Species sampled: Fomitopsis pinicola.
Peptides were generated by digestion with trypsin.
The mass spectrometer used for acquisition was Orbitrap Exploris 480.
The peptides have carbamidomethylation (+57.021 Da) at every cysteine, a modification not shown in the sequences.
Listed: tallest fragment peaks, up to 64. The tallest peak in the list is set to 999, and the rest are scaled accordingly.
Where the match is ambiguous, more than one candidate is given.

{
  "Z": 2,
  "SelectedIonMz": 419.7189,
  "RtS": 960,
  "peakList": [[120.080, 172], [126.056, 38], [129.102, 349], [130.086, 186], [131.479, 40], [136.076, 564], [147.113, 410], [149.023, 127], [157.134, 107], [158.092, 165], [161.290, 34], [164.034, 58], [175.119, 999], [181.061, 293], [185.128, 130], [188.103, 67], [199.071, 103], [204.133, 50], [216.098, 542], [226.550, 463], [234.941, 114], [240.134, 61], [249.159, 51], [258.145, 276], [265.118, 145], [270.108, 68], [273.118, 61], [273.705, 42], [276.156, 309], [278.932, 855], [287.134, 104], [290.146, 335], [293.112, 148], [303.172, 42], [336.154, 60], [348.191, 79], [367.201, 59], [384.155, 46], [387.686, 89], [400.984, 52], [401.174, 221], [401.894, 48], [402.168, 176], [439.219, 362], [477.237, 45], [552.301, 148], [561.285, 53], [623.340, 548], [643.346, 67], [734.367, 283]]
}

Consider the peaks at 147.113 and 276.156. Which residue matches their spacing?
gap=129.043; residue=glutamate (E); residue mass=129.043

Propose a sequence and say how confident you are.
1. SQALYEK - 0.99

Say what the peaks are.
y1 (147.113) | y2 (276.156) | y3 (439.219) | y4 (552.301) | y5 (623.340) | b2 (216.098) | b3 (287.134) | y1-H2O (129.102) | y1-NH3 (130.086) | y2-H2O (258.145) | y5-H2O++ (303.172) | y6-NH3 (734.367) | y6-H2O++ (367.201) | b2-NH3 (199.071) | b3-NH3 (270.108) | a2 (188.103) | int AL-CO (157.134) | int AL (185.128) | int YE-CO (265.118) | int YE (293.112) | int ALY (348.191) | int ALYE (477.237) | immonium Y (136.076)